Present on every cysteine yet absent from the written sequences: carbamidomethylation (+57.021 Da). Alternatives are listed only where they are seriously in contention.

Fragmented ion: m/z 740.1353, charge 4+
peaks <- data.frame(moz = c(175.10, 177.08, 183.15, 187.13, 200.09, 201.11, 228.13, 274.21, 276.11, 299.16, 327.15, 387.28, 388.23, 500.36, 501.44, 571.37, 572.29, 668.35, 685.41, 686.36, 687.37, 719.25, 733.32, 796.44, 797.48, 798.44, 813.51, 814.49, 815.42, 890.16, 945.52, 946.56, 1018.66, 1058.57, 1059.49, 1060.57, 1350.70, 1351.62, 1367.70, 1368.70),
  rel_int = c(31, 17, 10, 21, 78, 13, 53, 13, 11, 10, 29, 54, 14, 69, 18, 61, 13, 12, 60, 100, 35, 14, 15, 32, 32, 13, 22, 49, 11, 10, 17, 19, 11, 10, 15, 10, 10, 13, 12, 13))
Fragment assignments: 175.10 is y_1, 274.21 is y_2, 387.28 is y_3, 500.36 is y_4, 571.37 is y_5, 685.41 is y_6, 813.51 is y_7, 228.13 is b_2, 327.15 is b_3, 945.52 is b_8, 1058.57 is b_9, 1350.70 is b_11, 668.35 is y_6-NH3, 200.09 is a_2, 299.16 is a_3, 388.23 is y_3 isotope, 501.44 is y_4 isotope, 572.29 is y_5 isotope
Sequence: NLVKTNCDLYEKLGEYGFQNAILVR [confident, 99%]
Mods: only the fixed ones
Elemental formula: C132H209N35O40S
Calculated mass: 2956.5117 Da
Precursor error: +0.1 ppm
Measured neutral mass: 2956.512 Da
Order not fixed by the main ion series: N1-L2, K4-D8, Y10-E11, K12-F18

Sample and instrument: Sample species: Mus musculus. Enzyme: trypsin. Low-resolution MS/MS; allow 0.5 m/z on fragment masses.